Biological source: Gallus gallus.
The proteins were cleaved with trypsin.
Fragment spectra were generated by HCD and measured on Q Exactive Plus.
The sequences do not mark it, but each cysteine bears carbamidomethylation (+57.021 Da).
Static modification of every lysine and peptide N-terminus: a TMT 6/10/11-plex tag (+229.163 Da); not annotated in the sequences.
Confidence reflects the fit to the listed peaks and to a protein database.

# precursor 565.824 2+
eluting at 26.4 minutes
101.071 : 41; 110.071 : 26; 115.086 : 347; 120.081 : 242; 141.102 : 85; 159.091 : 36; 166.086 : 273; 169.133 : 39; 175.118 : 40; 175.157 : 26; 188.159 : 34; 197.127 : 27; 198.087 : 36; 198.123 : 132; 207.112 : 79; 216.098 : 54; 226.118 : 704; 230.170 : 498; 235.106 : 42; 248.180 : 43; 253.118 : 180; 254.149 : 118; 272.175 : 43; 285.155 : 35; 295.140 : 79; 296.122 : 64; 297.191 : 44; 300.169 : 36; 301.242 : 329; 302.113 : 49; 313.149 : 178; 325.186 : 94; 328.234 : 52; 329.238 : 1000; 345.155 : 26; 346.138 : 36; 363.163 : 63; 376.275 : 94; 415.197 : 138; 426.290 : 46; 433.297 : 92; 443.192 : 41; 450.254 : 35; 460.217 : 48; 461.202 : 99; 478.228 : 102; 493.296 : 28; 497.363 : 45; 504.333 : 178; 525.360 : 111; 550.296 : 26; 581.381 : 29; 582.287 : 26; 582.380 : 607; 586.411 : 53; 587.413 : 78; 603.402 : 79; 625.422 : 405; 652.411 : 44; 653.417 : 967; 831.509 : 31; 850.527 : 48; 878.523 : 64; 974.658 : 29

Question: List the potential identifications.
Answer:
1. VPVGAPQSF (very strong, 99%)

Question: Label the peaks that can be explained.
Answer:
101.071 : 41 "immonium Q"; 110.071 : 26 "n/a"; 115.086 : 347 "n/a"; 120.081 : 242 "immonium F"; 141.102 : 85 "n/a"; 159.091 : 36 "n/a"; 166.086 : 273 "y1"; 169.133 : 39 "int. PV-CO"; 175.118 : 40 "n/a"; 175.157 : 26 "n/a"; 188.159 : 34 "n/a"; 197.127 : 27 "int. PV"; 198.087 : 36 "int. QS-H2O"; 198.123 : 132 "int. PQ-CO"; 207.112 : 79 "n/a"; 216.098 : 54 "int. QS"; 226.118 : 704 "int. PQ"; 230.170 : 498 "whole tag"; 235.106 : 42 "y2-H2O"; 248.180 : 43 "n/a"; 253.118 : 180 "y2"; 254.149 : 118 "int. PVG"; 272.175 : 43 "n/a"; 285.155 : 35 "n/a"; 295.140 : 79 "int. PQS-H2O"; 296.122 : 64 "n/a"; 297.191 : 44 "n/a"; 300.169 : 36 "n/a"; 301.242 : 329 "a1"; 302.113 : 49 "n/a"; 313.149 : 178 "int. PQS"; 325.186 : 94 "int. PVGA"; 328.234 : 52 "n/a"; 329.238 : 1000 "b1"; 345.155 : 26 "n/a"; 346.138 : 36 "n/a"; 363.163 : 63 "y3-H2O"; 376.275 : 94 "n/a"; 415.197 : 138 "n/a"; 426.290 : 46 "b2"; 433.297 : 92 "n/a"; 443.192 : 41 "n/a"; 450.254 : 35 "n/a"; 460.217 : 48 "y4-H2O"; 461.202 : 99 "y4-NH3"; 478.228 : 102 "y4"; 493.296 : 28 "n/a"; 497.363 : 45 "a3"; 504.333 : 178 "n/a"; 525.360 : 111 "b3"; 550.296 : 26 "int. PVGAPQ"; 581.381 : 29 "n/a"; 582.287 : 26 "n/a"; 582.380 : 607 "b4"; 586.411 : 53 "n/a"; 587.413 : 78 "n/a"; 603.402 : 79 "n/a"; 625.422 : 405 "a5"; 652.411 : 44 "n/a"; 653.417 : 967 "b5"; 831.509 : 31 "n/a"; 850.527 : 48 "a7"; 878.523 : 64 "b7"; 974.658 : 29 "n/a"

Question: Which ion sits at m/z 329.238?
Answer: The m/z 329.238 peak is b1, meaning the first residue (V), charge 1+.

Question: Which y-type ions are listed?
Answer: y1, y2 and y4.

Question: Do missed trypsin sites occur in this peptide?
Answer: Zero missed sites.